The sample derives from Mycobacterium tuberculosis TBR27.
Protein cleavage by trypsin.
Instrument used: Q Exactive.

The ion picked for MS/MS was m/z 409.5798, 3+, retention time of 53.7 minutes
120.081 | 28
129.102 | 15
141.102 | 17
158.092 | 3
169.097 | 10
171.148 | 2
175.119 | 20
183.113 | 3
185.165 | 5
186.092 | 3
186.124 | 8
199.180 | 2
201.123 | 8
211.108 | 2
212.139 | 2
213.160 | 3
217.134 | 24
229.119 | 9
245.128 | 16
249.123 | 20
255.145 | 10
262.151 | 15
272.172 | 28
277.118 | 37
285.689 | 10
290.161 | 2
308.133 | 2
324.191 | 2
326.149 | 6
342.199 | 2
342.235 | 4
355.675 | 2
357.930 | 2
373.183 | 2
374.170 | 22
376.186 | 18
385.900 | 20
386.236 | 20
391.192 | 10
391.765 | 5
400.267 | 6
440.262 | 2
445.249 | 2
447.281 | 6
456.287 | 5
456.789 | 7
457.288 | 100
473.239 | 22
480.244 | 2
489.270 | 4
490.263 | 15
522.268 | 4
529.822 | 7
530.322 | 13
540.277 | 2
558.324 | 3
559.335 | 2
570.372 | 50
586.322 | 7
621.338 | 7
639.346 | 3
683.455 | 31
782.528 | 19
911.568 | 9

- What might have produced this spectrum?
  APFEVLLGKPR [secure, 99%]

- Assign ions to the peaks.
  120.081 → immonium F
141.102 → a2
158.092 → y1-17
169.097 → b2
175.119 → y1
185.165 → int. VL-28
186.124 → int. GK
201.123 → int. EV-28
211.108 → int. EV-18
213.160 → int. VL
217.134 → int. PF-28
229.119 → int. EV
245.128 → int. PF
249.123 → int. FE-28
255.145 → y2-17
272.172 → y2
277.118 → int. FE
285.689 → y5^2
324.191 → int. EVL-18
342.199 → int. EVL
342.235 → y6^2
374.170 → int. PFE
376.186 → int. FEV
385.900 → y10^3
386.236 → y10^3 M+1
391.765 → y7^2
400.267 → y3
440.262 → y4-17
447.281 → y8-18^2
456.287 → y8^2
457.288 → y4
473.239 → int. PFEV
489.270 → int. FEVL
529.822 → y9^2
570.372 → y5
586.322 → int. PFEVL
639.346 → b6-18
683.455 → y6
782.528 → y7
911.568 → y8